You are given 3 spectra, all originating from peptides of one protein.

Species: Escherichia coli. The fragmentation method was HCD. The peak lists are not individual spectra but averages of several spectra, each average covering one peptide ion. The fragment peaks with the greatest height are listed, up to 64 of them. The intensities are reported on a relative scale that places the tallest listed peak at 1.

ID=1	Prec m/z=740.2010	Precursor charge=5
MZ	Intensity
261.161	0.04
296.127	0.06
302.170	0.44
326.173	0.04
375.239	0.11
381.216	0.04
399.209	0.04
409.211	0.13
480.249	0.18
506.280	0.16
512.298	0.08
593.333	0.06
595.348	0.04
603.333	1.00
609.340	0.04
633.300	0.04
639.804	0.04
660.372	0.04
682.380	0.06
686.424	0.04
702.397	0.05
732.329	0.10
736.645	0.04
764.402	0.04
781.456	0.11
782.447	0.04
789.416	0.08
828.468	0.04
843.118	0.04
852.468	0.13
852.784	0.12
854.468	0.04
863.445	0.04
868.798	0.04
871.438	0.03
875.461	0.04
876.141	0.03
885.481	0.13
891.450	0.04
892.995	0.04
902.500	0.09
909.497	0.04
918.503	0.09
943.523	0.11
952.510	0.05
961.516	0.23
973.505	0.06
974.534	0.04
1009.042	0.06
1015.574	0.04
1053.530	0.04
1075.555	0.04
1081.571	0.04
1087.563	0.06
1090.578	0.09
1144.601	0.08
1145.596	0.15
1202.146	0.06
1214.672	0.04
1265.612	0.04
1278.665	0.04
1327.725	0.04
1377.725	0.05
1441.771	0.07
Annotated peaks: 375.239 y3; 506.280 y4; 603.333 y5; 302.170 y5^2; 702.397 y6; 918.503 y17^2; 296.127 b3; 409.211 b4; 480.249 b5; 593.333 b6; 1377.725 b12; 1144.601 b20^2; 852.468 b23^3; 1327.725 b24^2; 885.481 b24^3; 1441.771 b26^2; 961.516 b26^3; 909.497 y17-H2O^2; 381.216 a4; 595.348 internal PGLVVE
Peptide candidates: {"Q(pyro)SPLALWQAHYVKDKLMASHPGLVVELVPMVTR": "99%"}

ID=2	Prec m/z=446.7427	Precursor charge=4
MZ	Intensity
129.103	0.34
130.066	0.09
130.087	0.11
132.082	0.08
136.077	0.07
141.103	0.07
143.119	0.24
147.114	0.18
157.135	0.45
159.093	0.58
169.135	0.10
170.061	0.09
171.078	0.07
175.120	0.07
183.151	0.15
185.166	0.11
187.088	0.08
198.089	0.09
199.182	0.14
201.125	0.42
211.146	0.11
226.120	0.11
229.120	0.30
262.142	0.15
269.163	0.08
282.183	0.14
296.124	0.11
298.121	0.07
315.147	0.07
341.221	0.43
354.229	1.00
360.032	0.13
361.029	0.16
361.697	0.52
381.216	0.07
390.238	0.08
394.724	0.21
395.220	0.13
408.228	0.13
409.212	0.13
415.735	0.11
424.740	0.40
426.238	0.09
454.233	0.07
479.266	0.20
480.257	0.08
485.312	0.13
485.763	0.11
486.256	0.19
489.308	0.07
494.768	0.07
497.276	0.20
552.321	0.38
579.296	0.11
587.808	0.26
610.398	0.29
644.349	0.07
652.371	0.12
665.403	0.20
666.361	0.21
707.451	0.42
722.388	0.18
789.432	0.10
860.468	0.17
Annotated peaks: 147.114 y1; 262.142 y2; 390.238 y3; 489.308 y4; 652.371 y5; 789.432 y6; 395.220 y6^2; 860.468 y7; 494.768 y8^2; 587.808 y9^2; 644.349 y10^2; 426.238 b4; 497.276 b5; 129.103 y1-H2O; 130.087 y1-NH3; 485.763 y8-H2O^2; 486.256 y8-NH3^2; 579.296 y9-NH3^2; 198.089 b2-H2O; 296.124 b3-NH3; 408.228 b4-H2O; 409.212 b4-NH3; 479.266 b5-H2O; 282.183 internal PLA; 136.077 imm Y; 159.093 imm W
Peptide candidates: {"QSPLALWQAHYVKDK": "99%"}

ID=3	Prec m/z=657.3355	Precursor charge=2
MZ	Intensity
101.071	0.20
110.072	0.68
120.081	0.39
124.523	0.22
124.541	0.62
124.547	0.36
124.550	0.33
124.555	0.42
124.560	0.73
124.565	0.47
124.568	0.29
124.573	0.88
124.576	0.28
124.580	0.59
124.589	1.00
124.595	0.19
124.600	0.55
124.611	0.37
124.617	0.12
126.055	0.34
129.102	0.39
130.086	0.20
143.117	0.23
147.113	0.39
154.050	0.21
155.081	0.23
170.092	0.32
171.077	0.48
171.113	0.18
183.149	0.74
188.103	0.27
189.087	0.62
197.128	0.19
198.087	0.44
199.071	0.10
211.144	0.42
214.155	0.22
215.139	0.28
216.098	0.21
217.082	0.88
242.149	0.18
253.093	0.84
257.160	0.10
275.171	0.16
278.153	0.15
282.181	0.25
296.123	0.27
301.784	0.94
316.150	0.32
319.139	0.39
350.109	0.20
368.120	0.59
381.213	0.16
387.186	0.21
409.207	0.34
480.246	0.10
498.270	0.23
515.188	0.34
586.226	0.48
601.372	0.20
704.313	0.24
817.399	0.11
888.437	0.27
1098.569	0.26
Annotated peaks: 319.139 y2; 704.313 y5; 817.399 y6; 409.207 y6^2; 888.437 y7; 1098.569 y9; 216.098 b2; 198.087 b2-H2O; 199.071 b2-NH3; 296.123 b3-NH3; 480.246 b5-NH3; 101.071 a1; 188.103 a2; 110.072 imm H
Peptide candidates: {"QSPLALWQAHY": "99%"}

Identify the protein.
Porphobilinogen deaminase (hemC, P06983).

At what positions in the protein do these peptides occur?
QSPLALWQAHY (12-22), QSPLALWQAHYVKDK (12-26), QSPLALWQAHYVKDKLMASHPGLVVELVPMVTR (12-44).

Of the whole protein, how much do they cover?
33 of 313 residues; coverage 11%.